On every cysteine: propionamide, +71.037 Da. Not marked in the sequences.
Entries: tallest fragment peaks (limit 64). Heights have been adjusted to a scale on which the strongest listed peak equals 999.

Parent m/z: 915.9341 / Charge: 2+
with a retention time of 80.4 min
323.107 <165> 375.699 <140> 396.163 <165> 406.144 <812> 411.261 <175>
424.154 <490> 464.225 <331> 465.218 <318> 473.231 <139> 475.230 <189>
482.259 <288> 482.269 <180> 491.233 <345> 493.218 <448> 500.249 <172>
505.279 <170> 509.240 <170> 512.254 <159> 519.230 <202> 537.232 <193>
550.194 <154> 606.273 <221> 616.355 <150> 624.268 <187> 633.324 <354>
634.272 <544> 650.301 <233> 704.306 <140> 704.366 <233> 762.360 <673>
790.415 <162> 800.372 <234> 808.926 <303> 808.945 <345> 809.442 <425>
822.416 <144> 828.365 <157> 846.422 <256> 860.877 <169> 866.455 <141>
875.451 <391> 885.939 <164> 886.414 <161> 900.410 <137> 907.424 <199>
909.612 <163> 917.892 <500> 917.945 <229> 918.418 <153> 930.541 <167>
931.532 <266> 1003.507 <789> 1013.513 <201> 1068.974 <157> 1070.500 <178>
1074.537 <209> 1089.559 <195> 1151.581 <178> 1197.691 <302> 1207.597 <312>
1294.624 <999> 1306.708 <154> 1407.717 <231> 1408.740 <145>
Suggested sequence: [+27.9949]-YMTISGFQIEETIDR
Probability correct: 0.90
Chemical formula: C80H123N19O28S
Monoisotopic mass: 1829.8506 Da
Backbone bonds with an ion: 8 of 14
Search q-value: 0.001
Observed mass: 1829.854 Da
Fragment matches:
323.107 <165>[b2+] 375.699 <140>[none] 396.163 <165>[a3+] 406.144 <812>[b3-H2O+] 411.261 <175>[none]
424.154 <490>[b3+] 464.225 <331>[none] 465.218 <318>[none] 473.231 <139>[none] 475.230 <189>[none]
482.259 <288>[none] 482.269 <180>[none] 491.233 <345>[none] 493.218 <448>[none] 500.249 <172>[none]
505.279 <170>[none] 509.240 <170>[a4+] 512.254 <159>[none] 519.230 <202>[b4-H2O+] 537.232 <193>[b4+]
550.194 <154>[none] 606.273 <221>[none] 616.355 <150>[none] 624.268 <187>[b5+] 633.324 <354>[y5+]
634.272 <544>[none] 650.301 <233>[none] 704.306 <140>[none] 704.366 <233>[y12++] 762.360 <673>[y6+]
790.415 <162>[none] 800.372 <234>[a7+] 808.926 <303>[none] 808.945 <345>[none] 809.442 <425>[none]
822.416 <144>[none] 828.365 <157>[b7+] 846.422 <256>[none] 860.877 <169>[none] 866.455 <141>[none]
875.451 <391>[y7+] 885.939 <164>[none] 886.414 <161>[none] 900.410 <137>[none] 907.424 <199>[precursor-NH3++]
909.612 <163>[none] 917.892 <500>[none] 917.945 <229>[none] 918.418 <153>[none] 930.541 <167>[none]
931.532 <266>[none] 1003.507 <789>[y8+] 1013.513 <201>[none] 1068.974 <157>[none] 1070.500 <178>[none]
1074.537 <209>[none] 1089.559 <195>[none] 1151.581 <178>[none] 1197.691 <302>[none] 1207.597 <312>[y10+]
1294.624 <999>[y11+] 1306.708 <154>[none] 1407.717 <231>[y12+] 1408.740 <145>[none]

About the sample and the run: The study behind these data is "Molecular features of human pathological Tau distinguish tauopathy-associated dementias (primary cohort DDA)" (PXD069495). The sample originates from Homo sapiens. Sample conditions: material: cerebral cortex; clinical group: Alzheimer disease; extract: sarkosyl-insoluble fraction. Cleavage enzyme: trypsin. Acquisition instrument: timsTOF Pro.